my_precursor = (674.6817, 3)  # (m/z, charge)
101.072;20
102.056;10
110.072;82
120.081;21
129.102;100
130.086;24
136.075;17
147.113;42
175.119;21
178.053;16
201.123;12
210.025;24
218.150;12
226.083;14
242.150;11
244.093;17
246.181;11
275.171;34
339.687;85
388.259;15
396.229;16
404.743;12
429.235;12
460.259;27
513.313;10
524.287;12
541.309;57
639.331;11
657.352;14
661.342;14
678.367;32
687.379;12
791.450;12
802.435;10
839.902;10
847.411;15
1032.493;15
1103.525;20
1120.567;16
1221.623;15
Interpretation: [Carbamyl]-REIVHLQAGQC[Carbamidomethyl]GNQIGAK [tentative, 50%]; [Carbamyl]-REIVHIQAGQC[Carbamidomethyl]GNQIGAK [tentative, 50%]
Measured neutral mass: 2021.023 Da
Peak annotations, taking the likeliest candidate: Q immonium = 101.072, E immonium = 102.056, H immonium = 110.072, y1-18 = 129.102, y1-17 = 130.086, y1 = 147.113, y2-17 = 201.123, y2 = 218.150, int. LQ = 242.150, y3 = 275.171, b5^2 = 339.687, y4 = 388.259, b6^2 = 396.229, b7^2 = 460.259, a4 = 513.313, b9^2 = 524.287, b4 = 541.309, b5-17 = 661.342, b5 = 678.367, y7 = 687.379, b6 = 791.450, y8 = 847.411, y10 = 1032.493, y11 = 1103.525

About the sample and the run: The material is from Homo sapiens. Sample details: material: colon tissue; method: LC-MS/MS, Q Exactive HF. The protease here was trypsin. Fragmentation was carried out by HCD.